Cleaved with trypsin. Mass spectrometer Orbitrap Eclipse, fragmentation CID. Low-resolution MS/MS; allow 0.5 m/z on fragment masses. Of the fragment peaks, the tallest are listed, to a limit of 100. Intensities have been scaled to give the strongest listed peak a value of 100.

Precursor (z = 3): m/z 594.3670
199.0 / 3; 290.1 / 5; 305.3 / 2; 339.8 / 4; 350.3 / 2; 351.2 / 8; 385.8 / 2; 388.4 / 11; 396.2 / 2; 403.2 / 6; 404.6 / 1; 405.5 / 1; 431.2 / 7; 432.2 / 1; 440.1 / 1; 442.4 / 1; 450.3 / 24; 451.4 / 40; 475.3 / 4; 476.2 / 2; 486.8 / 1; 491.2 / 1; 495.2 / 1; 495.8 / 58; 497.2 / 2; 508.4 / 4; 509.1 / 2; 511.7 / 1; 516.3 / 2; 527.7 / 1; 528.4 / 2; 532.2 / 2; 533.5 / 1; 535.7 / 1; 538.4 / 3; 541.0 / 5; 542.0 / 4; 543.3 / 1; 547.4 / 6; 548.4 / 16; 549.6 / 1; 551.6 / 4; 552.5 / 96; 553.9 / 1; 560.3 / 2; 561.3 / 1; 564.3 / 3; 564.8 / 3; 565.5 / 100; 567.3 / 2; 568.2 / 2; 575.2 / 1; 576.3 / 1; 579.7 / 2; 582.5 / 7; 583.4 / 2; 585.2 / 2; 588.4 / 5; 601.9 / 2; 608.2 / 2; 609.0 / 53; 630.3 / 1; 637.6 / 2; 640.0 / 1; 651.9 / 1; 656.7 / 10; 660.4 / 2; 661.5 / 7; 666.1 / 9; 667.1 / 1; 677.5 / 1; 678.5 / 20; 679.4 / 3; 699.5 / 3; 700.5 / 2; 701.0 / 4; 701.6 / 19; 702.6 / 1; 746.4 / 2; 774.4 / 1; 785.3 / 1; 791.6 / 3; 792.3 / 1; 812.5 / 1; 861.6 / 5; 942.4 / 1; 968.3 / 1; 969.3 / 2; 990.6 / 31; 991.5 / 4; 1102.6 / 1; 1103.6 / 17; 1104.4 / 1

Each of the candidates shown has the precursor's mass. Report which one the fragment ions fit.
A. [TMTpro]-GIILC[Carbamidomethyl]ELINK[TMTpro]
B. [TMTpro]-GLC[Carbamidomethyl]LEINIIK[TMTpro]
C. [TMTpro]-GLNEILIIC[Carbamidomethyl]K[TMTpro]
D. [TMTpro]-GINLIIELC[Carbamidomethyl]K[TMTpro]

The peptide is [TMTpro]-GIILC[Carbamidomethyl]ELINK[TMTpro] (A). Series b and y, matched ions: 13 for A, 8 for B, 4 for C and 3 for D.

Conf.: 99%
Assignments: y3++ 339.8 | b5++ 431.2 | y1 451.4 | b2 475.3 | b2 13C 476.2 | b6++ 495.8 | y6++ 541.0 | y2-H2O 547.4 | y2-NH3 548.4 | b7++ 552.5 | y2 565.5 | b8++ 609.0 | y3-NH3 661.5 | b9++ 666.1 | y3 678.5 | y3 13C 679.4 | b4 701.6 | b4 13C 702.6 | y4 791.6 | b5 861.6 | b6 990.6 | b6 13C 991.5 | b7 1103.6